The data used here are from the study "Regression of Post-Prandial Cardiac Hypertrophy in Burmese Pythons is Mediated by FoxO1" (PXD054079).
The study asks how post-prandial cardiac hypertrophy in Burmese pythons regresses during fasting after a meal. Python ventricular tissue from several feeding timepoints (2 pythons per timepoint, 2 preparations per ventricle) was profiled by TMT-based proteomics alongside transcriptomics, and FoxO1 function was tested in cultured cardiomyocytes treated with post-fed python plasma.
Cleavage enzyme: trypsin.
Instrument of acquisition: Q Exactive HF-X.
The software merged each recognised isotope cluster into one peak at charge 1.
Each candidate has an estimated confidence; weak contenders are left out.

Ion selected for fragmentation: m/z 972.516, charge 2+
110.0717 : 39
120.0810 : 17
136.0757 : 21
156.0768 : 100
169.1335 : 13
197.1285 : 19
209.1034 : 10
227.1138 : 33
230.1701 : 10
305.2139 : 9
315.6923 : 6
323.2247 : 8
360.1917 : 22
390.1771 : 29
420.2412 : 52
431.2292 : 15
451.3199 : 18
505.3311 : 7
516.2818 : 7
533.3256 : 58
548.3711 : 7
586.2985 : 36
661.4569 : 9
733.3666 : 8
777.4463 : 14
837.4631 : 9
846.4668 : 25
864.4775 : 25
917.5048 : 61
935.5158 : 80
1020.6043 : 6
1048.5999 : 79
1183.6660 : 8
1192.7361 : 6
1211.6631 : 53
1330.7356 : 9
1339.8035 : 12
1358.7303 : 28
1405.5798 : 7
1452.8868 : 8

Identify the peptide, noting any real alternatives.
[TMTpro]-DIPFSAIYFPVYAH
Estimated confidence: 0.99

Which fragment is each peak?
110.0717 → imm H
120.0810 → imm F
136.0757 → imm Y
156.0768 → y1
169.1335 → int. PV-CO
197.1285 → int. PV
209.1034 → y2-H2O
227.1138 → y2
305.2139 → whole tag
360.1917 → int. PVY
390.1771 → y3
420.2412 → b1
431.2292 → int. PVYA
505.3311 → a2
516.2818 → int. PFSAI
533.3256 → b2
586.2985 → y5
733.3666 → y6
777.4463 → b4
846.4668 → b5-H2O
864.4775 → b5
917.5048 → b6-H2O
935.5158 → b6
1020.6043 → a7
1048.5999 → b7
1183.6660 → a8
1211.6631 → b8
1330.7356 → a9
1358.7303 → b9

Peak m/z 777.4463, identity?
m/z 777.4463 is labelled b4, which refers to the first 4 residues (DIPF), charge 1+.

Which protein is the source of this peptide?
Calcium-binding mitochondrial carrier protein Aralar1 (SLC25A12, A0A9F2QY69), residues 492 to 505.